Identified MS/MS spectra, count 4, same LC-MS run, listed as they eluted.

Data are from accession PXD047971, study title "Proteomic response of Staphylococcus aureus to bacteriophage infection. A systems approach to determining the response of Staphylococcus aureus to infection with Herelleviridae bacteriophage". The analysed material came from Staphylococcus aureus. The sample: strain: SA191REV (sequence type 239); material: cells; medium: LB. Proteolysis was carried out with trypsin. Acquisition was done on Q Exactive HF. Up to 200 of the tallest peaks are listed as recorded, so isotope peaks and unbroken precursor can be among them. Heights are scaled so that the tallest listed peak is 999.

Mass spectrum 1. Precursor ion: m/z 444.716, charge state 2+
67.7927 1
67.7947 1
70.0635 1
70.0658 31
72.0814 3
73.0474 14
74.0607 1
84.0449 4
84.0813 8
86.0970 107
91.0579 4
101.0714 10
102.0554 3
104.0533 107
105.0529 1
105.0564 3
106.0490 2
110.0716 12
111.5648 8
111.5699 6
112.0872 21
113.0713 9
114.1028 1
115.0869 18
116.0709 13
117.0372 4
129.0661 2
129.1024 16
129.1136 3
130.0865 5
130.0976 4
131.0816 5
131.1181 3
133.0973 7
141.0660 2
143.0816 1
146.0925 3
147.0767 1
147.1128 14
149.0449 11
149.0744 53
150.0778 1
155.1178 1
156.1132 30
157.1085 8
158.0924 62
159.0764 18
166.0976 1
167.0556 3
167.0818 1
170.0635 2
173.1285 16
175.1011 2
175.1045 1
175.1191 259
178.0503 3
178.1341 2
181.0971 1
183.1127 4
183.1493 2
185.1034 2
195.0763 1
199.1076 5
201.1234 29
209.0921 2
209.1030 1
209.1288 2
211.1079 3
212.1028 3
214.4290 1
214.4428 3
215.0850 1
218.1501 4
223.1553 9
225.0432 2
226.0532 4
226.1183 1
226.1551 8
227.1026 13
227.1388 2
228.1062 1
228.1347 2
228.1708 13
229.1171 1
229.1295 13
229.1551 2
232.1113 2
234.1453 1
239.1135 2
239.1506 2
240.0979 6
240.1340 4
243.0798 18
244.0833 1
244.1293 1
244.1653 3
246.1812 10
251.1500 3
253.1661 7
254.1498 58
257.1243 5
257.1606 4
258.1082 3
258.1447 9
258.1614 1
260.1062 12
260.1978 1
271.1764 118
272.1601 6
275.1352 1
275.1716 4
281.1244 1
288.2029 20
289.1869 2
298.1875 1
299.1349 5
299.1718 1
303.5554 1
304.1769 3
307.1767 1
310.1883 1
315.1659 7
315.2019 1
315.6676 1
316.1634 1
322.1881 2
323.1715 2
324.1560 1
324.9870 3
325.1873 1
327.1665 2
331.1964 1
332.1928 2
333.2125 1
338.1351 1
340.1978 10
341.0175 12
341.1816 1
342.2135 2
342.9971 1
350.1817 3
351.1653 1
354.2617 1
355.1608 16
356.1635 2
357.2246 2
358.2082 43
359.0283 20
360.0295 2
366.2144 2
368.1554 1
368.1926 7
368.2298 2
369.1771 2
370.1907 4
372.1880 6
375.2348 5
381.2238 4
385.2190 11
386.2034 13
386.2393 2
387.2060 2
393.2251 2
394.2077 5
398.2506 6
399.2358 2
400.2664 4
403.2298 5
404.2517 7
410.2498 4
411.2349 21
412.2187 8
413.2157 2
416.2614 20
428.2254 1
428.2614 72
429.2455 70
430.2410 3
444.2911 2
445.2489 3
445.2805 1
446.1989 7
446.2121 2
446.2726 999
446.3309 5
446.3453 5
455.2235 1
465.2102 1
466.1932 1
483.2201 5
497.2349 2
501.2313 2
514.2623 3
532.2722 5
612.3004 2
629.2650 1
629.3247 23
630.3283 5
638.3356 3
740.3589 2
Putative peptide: MQPEQQK
Conf.: fairly confident
Modifications: none
Molecular formula: C36H61N11O13S
Fragment matches:
imm(M) 104.05
imm(P) 70.07
y5 629.32
b2-NH3 243.08
y1-H2O 129.10
y1 147.11
y3-NH3 386.20
b2 260.11
y3-H2O 385.22
imm(Q) 101.07
y2-NH3 258.14
imm(K-NH3) 84.08
y5 2+ 315.17
y5 M+1 630.33
y1-NH3 130.09
y4 532.27
y3 403.23
y2-H2O 257.16
y2 275.17
y6-H2O 2+ 370.19
imm(E-H2O) 84.04
y4-H2O 514.26
imm(M) M+1 105.06
imm(E) 102.06
y3-NH3 M+1 387.21
y6-NH3 740.36
y5-NH3 612.30
a2 232.11
b2-NH3 M+1 244.08
y5 2+ M+1 315.67
y2-H2O M+1 258.16

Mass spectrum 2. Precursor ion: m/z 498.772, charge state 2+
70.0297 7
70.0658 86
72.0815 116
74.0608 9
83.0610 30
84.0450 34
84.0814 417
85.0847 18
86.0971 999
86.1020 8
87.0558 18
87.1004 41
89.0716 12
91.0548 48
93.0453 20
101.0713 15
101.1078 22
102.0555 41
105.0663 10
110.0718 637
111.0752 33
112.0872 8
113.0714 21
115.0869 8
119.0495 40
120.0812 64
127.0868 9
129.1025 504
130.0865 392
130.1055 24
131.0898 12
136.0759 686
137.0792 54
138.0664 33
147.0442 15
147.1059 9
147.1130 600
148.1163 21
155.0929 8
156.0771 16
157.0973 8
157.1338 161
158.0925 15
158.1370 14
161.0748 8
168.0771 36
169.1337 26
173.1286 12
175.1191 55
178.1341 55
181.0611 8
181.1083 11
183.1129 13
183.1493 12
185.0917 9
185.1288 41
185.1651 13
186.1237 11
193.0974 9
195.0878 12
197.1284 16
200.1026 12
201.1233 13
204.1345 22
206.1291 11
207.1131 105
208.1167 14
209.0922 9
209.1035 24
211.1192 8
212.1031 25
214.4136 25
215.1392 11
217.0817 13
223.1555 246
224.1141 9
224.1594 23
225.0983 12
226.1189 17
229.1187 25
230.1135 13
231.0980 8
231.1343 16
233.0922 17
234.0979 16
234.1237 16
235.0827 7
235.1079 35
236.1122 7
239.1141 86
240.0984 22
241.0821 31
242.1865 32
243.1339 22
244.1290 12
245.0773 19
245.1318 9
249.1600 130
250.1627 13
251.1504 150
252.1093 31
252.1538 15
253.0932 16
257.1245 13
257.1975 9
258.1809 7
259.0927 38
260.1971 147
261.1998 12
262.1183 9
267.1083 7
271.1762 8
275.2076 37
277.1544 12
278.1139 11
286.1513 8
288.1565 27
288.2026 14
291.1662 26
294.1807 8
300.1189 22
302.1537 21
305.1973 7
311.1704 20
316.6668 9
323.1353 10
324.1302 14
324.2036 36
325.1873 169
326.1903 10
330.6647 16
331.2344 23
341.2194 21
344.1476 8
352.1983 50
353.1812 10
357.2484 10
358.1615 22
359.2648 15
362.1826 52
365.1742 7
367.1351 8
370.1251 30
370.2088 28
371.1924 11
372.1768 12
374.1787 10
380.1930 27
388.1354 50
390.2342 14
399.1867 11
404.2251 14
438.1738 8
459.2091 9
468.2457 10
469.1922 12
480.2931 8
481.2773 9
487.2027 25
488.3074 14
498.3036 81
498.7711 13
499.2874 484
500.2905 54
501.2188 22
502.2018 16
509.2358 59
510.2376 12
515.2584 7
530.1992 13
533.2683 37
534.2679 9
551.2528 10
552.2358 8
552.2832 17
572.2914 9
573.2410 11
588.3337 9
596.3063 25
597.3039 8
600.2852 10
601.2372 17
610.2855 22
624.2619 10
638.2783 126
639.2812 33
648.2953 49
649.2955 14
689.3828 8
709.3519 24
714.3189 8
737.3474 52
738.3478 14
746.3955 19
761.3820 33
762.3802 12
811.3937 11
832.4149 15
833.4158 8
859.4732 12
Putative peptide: HIEEEVIK
Conf.: confident
Modifications: none
Molecular formula: C44H73N11O15
Taxon: Staphylococcus aureus
Fragment matches:
imm(L/I) 86.10
imm(H) 110.07
y1 147.11
y1-H2O 129.10
imm(K-NH3) 84.08
y1-NH3 130.09
a2 223.16
b2 251.15
y2 260.20
b5 638.28
imm(V) 72.08
b4 509.24
b3-H2O 362.18
b6 737.35
a3 352.20
internal EEE 388.14
imm(E) 102.06
imm(L/I) M+1 87.10
internal EE 259.09
imm(E-H2O) 84.05
imm(H) M+1 111.08
b5 M+1 639.28
y2-H2O 242.19
internal EE-H2O 241.08
internal EEE-H2O 370.13
b3 380.19
internal EEEV 487.20
internal EV 229.12
a6 709.35
y1-H2O M+1 130.11
a2 M+1 224.16
internal IEEE 501.22
internal EEV 358.16
internal IE 243.13
a5 610.29
imm(K) 101.11
y1 M+1 148.12
y6 746.40
imm(K-NH3) M+1 85.08
b7-H2O 832.41
y3 359.26
b2 M+1 252.15
b6 M+1 738.35
y4 488.31
internal EV-CO 201.12
parent 2+ 498.77
y7 859.47
internal IEE 372.18
y2 M+1 261.20
b4 M+1 510.24
y1-NH3 M+1 131.09
internal IE-CO 215.14
b7-H2O M+1 833.42
internal EE-CO 231.10
Looks chimeric with: YAIDETQR (2+), giving y1 175.12, b2 235.11, y3 404.23, y4 533.27, y5 648.30, y6 761.38

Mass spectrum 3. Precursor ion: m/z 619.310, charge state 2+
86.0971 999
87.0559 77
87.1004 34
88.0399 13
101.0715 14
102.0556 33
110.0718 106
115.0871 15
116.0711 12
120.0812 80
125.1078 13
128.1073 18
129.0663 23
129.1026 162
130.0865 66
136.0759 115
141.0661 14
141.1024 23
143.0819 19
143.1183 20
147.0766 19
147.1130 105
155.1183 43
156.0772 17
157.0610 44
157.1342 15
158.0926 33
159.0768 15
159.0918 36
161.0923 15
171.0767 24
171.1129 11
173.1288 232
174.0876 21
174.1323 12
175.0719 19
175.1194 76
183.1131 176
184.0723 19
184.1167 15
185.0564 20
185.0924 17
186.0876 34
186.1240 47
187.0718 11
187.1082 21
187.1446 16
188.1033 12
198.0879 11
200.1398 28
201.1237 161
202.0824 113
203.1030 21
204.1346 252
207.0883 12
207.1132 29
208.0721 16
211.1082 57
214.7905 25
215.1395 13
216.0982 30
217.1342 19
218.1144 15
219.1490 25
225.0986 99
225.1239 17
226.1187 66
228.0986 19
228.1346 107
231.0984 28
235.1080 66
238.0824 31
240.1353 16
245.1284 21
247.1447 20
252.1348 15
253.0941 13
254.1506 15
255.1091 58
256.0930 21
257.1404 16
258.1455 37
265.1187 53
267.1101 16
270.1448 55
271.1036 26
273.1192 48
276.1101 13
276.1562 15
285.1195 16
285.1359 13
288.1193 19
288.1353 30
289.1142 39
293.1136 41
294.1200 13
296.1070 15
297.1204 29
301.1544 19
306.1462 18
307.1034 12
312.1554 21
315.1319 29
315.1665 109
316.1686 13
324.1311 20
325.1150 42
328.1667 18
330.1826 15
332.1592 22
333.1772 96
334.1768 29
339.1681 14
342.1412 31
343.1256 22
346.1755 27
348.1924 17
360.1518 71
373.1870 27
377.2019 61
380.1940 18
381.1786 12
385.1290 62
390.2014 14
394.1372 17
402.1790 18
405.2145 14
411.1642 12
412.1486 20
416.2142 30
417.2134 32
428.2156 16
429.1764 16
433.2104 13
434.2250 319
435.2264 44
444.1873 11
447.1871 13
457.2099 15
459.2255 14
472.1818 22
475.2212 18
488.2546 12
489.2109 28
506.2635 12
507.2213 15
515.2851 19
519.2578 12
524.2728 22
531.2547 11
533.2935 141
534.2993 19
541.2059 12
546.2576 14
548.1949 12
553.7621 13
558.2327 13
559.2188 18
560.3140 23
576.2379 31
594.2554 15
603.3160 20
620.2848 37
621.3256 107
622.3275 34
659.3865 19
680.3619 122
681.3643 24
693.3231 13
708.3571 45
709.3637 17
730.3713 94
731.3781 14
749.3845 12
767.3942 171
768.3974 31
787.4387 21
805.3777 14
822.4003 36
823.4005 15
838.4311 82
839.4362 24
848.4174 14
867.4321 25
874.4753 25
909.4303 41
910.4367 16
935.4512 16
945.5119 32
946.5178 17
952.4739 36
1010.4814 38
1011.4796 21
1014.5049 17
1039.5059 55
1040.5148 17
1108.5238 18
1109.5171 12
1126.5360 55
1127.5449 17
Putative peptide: LNTSNSPFTEK
Conf.: fairly confident
Modifications: none
Molecular formula: C53H84N14O20
Fragment matches:
imm(L/I) 86.10
y1-H2O 129.10
y5 621.33
b2 228.13
y1 147.11
imm(F) 120.08
imm(N) 87.06
y1-NH3 130.09
y3 377.20
b2-NH3 211.11
y6 708.36
y8 909.43
internal SNS 289.11
y9 1010.48
y2-H2O 258.15
y7 822.40
y5 M+1 622.33
imm(L/I) M+1 87.10
imm(E) 102.06
b4 416.21
a2 200.14
internal PFT 346.18
internal SNS-H2O 271.10
internal SPF 332.16
y4 524.27
b3-NH3 312.16
y9 M+1 1011.48
y5-H2O 603.32
internal PFT-H2O 328.17
internal PFTE 475.22
y6 M+1 709.36
y8 M+1 910.44
y2 276.16
y7 M+1 823.40
y7-NH3 805.38
y10-H2O 2+ 553.76
internal SPFT 433.21
y4-H2O 506.26

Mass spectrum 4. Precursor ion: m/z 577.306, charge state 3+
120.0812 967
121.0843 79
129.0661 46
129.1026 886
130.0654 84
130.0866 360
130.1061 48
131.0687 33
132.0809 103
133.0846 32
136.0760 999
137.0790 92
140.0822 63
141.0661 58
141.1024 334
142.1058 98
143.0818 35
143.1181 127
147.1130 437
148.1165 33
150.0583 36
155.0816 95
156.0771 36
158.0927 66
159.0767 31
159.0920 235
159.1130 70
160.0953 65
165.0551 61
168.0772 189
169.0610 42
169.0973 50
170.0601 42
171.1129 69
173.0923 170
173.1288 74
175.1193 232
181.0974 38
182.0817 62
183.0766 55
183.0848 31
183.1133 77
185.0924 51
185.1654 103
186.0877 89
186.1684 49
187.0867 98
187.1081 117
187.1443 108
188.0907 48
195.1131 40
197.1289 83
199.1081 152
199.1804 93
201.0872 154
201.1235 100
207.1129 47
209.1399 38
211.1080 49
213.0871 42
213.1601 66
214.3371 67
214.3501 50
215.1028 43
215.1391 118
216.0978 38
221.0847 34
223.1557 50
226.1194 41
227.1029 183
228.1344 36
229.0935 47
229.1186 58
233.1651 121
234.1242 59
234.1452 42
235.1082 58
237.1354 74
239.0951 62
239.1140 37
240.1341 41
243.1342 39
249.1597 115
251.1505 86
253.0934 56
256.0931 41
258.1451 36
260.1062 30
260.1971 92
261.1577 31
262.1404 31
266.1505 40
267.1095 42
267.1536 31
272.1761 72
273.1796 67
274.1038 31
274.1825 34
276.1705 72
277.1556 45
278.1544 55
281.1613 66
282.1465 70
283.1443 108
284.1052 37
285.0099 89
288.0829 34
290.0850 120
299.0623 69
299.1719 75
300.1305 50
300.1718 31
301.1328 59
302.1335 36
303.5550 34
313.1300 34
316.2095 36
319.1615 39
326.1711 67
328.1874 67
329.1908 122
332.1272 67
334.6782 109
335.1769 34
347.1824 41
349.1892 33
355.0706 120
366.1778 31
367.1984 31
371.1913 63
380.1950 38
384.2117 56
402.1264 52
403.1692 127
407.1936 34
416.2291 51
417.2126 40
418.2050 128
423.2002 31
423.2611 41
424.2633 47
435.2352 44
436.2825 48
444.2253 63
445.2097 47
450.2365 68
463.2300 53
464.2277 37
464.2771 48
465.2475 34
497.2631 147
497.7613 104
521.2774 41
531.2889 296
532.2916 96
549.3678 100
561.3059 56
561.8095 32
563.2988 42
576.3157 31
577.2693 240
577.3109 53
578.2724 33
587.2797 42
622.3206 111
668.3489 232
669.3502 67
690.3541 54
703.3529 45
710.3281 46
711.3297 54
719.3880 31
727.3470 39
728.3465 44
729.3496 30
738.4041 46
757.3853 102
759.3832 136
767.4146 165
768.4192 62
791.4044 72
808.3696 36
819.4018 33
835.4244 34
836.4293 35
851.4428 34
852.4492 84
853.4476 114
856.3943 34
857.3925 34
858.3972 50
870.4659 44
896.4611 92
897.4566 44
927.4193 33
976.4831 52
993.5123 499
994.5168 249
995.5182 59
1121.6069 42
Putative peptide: QGLYFKPEVHLNER
Conf.: confident
Modifications: none
Molecular formula: C79H120N22O22
Taxon: Staphylococcus aureus
Fragment matches:
imm(Y) 136.08
imm(F) 120.08
y8 993.51
y4 531.29
y8 M+1 994.52
y1 175.12
y5 668.35
b2-H2O 168.08
y6 767.41
y8 2+ 497.26
y3 418.21
y5 2+ 334.68
y8 2+ M+1 497.76
y4 M+1 532.29
y7 896.46
imm(Y) M+1 137.08
b2 186.09
imm(F) M+1 121.08
b3 299.17
b3-NH3 282.15
y5 M+1 669.35
internal PEV 326.17
a2 158.09
b3-H2O 281.16
b4-H2O 444.23
y6 M+1 768.42
y8 M+2 995.52
y9 2+ 561.31
y6 2+ 384.21
internal PEVHLN 690.35
internal PEVH 463.23
parent 3+ 577.31
y8-NH3 976.48
b4-NH3 445.21
y7 M+1 897.46
b2-NH3 169.06
y9 1121.61
y4 2+ 266.15
y5 2+ M+1 335.18
y9 2+ M+1 561.81
b6-H2O 719.39
internal PEVHL 576.32
internal EVH 366.18